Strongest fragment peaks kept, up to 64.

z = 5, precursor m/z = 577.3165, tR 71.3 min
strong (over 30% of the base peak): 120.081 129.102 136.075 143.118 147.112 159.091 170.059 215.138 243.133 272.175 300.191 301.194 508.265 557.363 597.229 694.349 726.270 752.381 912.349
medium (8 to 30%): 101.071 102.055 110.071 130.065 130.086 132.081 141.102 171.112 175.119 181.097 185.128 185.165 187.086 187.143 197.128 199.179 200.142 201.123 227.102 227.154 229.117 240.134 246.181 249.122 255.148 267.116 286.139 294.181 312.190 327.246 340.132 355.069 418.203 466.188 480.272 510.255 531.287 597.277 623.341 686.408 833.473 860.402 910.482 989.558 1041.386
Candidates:
1. WIGLDLSNGKPRDNKQAGVFEPTIVK [low, 60%]
2. none of these [low, 40%]
Annotated peaks: 159.091 (imm(W)), 272.175 (a2), 120.081 (imm(F)), 129.102 (y1-18), 557.363 (y5), 147.112 (y1), 286.139 (internal GLD), 102.055 (imm(E)), 101.071 (imm(Q)), 833.473 (y7), 246.181 (y2), 130.086 (y1-17), 294.181 (internal PTI-18), 686.408 (y6), 989.558 (y9), 312.190 (internal PTI)

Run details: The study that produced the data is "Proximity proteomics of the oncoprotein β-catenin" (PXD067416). Material from Homo sapiens was analysed. Experimental condition: strain: HEK293T; material: cells, streptavidin pull-down of biotinylated proteins; treatment: biotin; dose: 500 µM biotin; time: 3 h biotin labelling; medium: DMEM with 10% fetal bovine serum. Cleaved with trypsin. The measurements used LTQ Orbitrap Velos as the mass spectrometer and HCD for fragmentation.